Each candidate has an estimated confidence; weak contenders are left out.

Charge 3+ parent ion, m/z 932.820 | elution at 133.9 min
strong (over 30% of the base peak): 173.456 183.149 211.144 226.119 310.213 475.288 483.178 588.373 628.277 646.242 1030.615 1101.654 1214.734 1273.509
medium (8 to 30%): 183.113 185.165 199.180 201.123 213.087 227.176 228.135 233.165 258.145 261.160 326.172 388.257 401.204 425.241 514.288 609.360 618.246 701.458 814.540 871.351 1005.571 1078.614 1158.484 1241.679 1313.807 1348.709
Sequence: GC[Carbamidomethyl]HGAYPQMGVDPIVIASEIILSLQK
Reliability: firm, 99%
Bonds covered: 14 of 25
Species: Fusobacterium nucleatum
Precursor neutral mass: 2795.438 Da
Labelled peaks:
| m/z | ion |
|---|---|
| 183.11 | int(LS-H2O) |
| 183.15 | int(PI-CO) |
| 199.18 | int(II-CO) |
| 201.12 | int(LS) |
| 211.14 | int(PI) |
| 213.09 | int(DP) |
| 226.12 | int(PQ) |
| 227.18 | int(II) |
| 258.15 | y2-NH3 |
| 310.21 | int(PIV) |
| 326.17 | int(DPI) |
| 388.26 | y3 |
| 401.20 | int(IASE) |
| 425.24 | int(VDPI) |
| 475.29 | y4 |
| 483.18 | b5 |
| 588.37 | y5 |
| 618.25 | a6 |
| 628.28 | int(PQMGVD) |
| 646.24 | b6 |
| 701.46 | y6 |
| 814.54 | y7 |
| 871.35 | b8 |
| 1030.62 | y9 |
| 1101.65 | y10 |
| 1158.48 | b11 |
| 1214.73 | y11 |
| 1273.51 | b12 |
| 1313.81 | y12 |

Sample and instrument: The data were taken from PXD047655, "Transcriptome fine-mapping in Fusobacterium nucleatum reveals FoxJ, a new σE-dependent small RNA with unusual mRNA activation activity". The biological source of the sample is Fusobacterium nucleatum subsp. nucleatum ATCC 23726. The sample: strain: ATCC 23726; material: cells; genome: NZ_CP028109.1. Digestion protease: trypsin. Instrument = Orbitrap Fusion; fragmentation = HCD.